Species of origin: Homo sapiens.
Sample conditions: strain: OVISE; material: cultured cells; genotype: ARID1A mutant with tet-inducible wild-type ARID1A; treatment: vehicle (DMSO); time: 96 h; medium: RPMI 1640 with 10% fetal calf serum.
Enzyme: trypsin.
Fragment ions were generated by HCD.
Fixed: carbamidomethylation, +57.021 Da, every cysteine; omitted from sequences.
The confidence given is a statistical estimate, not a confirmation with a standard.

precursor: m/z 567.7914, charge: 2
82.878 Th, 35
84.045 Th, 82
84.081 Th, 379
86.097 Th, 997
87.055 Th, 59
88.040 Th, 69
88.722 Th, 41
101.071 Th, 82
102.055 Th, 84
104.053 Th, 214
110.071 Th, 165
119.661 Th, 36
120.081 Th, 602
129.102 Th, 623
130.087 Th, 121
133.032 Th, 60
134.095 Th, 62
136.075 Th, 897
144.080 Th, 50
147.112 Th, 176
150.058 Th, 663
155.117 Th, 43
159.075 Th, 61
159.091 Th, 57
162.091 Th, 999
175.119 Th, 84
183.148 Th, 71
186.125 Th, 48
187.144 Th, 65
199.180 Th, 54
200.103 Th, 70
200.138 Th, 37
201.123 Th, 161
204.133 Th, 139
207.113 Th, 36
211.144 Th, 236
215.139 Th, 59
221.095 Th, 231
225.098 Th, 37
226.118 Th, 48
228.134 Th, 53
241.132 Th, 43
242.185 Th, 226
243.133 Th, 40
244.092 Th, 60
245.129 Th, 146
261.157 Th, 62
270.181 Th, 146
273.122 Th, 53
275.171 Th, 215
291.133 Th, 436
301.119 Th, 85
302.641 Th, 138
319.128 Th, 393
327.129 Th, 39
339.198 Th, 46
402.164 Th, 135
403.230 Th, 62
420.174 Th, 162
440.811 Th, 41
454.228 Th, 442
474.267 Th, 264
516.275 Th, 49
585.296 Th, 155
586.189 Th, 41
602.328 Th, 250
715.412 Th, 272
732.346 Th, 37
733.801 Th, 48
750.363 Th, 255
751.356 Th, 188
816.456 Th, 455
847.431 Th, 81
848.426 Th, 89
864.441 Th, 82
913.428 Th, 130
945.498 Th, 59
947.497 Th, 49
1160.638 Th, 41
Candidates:
  [Acetyl]-FETLQAQAGK (prob. 99%)
Calculated monoisotopic mass: 1133.5717 Da
Bond coverage: 9 of 9
Protein match: Keratin, type II cytoskeletal 7 (KRT7, P08729)
Organism: Homo sapiens
Residues whose order the peaks leave open: none
Identified fragments: 84.045 is Imm-E-H2O; 84.081 is Imm-K-NH3; 86.097 is Imm-L/I; 101.071 is Imm-Q; 102.055 is Imm-E; 120.081 is Imm-F; 129.102 is y1-H2O; 130.087 is y1-NH3; 147.112 is y1; 162.091 is a1; 186.125 is y2-H2O; 187.144 is TL-CO internal; 200.103 is QA internal; 204.133 is y2; 215.139 is TL internal; 275.171 is y3; 291.133 is a2; 301.119 is b2-H2O; 319.128 is b2; 402.164 is b3-H2O; 403.230 is y4; 420.174 is b3; 474.267 is y5; 585.296 is y6-NH3; 602.328 is y6; 715.412 is y7; 732.346 is b6; 816.456 is y8; 913.428 is b8-H2O; 945.498 is y9